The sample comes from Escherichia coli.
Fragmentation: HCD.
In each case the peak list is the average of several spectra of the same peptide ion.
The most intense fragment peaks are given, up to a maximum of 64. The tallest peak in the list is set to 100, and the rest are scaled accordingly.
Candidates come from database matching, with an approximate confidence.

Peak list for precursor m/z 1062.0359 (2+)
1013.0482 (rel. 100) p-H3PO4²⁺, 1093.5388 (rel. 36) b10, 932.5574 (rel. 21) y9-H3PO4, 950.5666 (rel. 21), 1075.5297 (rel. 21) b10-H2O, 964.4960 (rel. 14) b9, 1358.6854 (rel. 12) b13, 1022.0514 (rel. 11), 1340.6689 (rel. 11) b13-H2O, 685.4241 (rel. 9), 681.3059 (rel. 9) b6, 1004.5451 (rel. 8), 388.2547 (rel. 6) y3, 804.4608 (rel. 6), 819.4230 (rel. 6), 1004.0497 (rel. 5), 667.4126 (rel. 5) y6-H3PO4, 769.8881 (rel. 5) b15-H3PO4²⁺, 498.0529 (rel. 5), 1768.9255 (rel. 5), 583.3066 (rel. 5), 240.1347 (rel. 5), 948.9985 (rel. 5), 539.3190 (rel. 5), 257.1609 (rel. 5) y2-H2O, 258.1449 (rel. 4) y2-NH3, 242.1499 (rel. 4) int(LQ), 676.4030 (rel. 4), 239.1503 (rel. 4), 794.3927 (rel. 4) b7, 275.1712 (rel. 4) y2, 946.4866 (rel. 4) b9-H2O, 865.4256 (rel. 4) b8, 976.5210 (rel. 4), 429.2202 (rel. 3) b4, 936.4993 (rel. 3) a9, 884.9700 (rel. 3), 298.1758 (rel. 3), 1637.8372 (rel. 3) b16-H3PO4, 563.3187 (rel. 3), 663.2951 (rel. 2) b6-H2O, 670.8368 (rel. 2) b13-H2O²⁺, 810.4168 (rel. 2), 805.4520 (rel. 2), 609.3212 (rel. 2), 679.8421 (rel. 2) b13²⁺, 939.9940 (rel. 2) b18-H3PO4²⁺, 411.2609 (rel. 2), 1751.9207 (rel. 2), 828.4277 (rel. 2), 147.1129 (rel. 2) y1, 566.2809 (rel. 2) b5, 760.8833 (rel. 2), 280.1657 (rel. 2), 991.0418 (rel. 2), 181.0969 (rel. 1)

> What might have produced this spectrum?
TGNRHDLAVEPPAPT[Phospho]VLQK
Match confidence: high

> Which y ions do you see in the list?
y1, y2 and y3.